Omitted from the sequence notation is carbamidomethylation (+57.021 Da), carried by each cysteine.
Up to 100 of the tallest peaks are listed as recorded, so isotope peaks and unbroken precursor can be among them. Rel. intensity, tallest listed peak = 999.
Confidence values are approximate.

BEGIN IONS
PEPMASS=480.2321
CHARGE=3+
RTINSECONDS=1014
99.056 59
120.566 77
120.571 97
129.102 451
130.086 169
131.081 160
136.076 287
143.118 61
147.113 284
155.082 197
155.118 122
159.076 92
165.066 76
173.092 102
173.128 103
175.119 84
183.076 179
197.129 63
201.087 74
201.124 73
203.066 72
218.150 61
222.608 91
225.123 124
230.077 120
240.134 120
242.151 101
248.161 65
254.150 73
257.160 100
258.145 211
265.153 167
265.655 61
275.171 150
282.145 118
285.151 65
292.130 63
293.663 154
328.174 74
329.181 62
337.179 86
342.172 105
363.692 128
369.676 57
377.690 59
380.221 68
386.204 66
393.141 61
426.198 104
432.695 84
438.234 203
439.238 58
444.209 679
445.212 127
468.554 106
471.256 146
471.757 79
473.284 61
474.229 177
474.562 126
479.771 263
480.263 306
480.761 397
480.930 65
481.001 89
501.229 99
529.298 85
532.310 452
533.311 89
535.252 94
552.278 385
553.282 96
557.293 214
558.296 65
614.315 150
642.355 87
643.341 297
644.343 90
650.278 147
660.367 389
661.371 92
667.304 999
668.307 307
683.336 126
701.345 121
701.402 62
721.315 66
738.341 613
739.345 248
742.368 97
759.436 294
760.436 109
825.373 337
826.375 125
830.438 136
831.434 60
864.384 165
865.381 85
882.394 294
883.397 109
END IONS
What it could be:
1. (+26.02)-SKSDIGSADNYQK (high)
Modified residues: an acetaldehyde adduct on the N-terminus; Theoretical neutral mass: 1437.6736 Da; Share of listed intensity explained: 59%; Cleavages seen: 10 of 12; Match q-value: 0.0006; Measured neutral mass: 1437.674 Da
Peak assignments:
* 667.304 = y(5)
* 444.209 = b(4)
* 738.341 = y(6)
* 129.102 = y(1)-H2O
* 552.278 = y(4)
* 825.373 = y(7)
* 668.307 = y(5) iso1
* 882.394 = y(8)
* 136.076 = imm Y
* 147.113 = y(1)
* 739.345 = y(6) iso1
* 557.293 = b(5)
* 258.145 = y(2)-NH3
* 438.234 = y(3)
* 474.229 = prec-H2O+++
* 130.086 = y(1)-NH3
* 864.384 = y(8)-H2O
* 131.081 = SA-CO internal
* 275.171 = y(2)
* 614.315 = b(6)
* 650.278 = y(5)-NH3
* 445.212 = b(4) iso1
* 474.562 = prec-H2O+++ iso1
* 683.336 = b(7)-H2O
* 826.375 = y(7) iso1
* 225.123 = b(2)-NH3
* 701.345 = b(7)
* 230.077 = DN internal
* 883.397 = y(8) iso1
* 342.172 = b(7)-H2O++
* 426.198 = b(4)-H2O
* 242.151 = b(2)
* 257.160 = y(2)-H2O
* 501.229 = b(10)++
* 553.282 = y(4) iso1
* 535.252 = y(4)-NH3
* 159.076 = SA internal
* 222.608 = b(4)++
* 865.381 = y(8)-H2O iso1
* 529.298 = a(5)
* 432.695 = y(8)-H2O++
* 203.066 = SD internal
* 721.315 = y(6)-NH3
* 558.296 = b(5) iso1
* 292.130 = YQ internal
* 329.181 = IGSA internal
* 393.141 = DNY internal
* 377.690 = b(8)-H2O++
* 439.238 = y(3) iso1
* 369.676 = y(6)++

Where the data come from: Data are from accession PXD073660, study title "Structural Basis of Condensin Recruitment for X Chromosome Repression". Organism(s): Caenorhabditis elegans. Conditions of this sample: treatment: BS3 cross-linking; dose: 0.5 mM BS3; extract: in-gel trypsin digest of cross-linked bands. Proteins were cut into peptides with trypsin. MS used: Orbitrap Ascend.